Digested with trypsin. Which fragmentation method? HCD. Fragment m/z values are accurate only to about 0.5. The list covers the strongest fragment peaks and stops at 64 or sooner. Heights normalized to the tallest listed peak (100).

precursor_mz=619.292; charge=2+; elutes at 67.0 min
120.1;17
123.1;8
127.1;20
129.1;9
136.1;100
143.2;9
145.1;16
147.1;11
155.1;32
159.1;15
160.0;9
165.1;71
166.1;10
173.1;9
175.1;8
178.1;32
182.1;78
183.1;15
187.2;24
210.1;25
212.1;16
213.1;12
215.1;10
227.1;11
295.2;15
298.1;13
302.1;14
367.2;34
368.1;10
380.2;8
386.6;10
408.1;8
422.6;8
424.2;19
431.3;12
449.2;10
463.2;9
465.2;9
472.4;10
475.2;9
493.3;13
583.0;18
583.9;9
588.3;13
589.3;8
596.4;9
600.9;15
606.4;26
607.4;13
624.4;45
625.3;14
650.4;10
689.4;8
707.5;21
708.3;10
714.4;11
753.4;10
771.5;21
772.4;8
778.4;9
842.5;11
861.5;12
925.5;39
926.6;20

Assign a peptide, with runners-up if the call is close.
- GPGPDSLM(ox)ATLY - 0.99

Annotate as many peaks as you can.
127.1 -> a2, 136.1 -> immonium Y, 155.1 -> b2, 165.1 -> y1-NH3, 182.1 -> y1, 212.1 -> b3, 295.2 -> y2, 424.2 -> b5, 449.2 -> y4-H2O, 493.3 -> b6-H2O, 596.4 -> a7 or y5-H2O, 606.4 -> b7-H2O, 607.4 -> b7-H2O isotope, 624.4 -> b7, 625.3 -> b7 isotope, 753.4 -> b8-H2O, 771.5 -> b8, 772.4 -> b8 isotope, 842.5 -> b9, 925.5 -> b10-H2O, 926.6 -> b10-H2O isotope

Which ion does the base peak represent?
m/z 136.1 is assigned as immonium Y, that is, the immonium ion of tyrosine.

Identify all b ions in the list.
b2, b3, b5, b7, b8 and b9.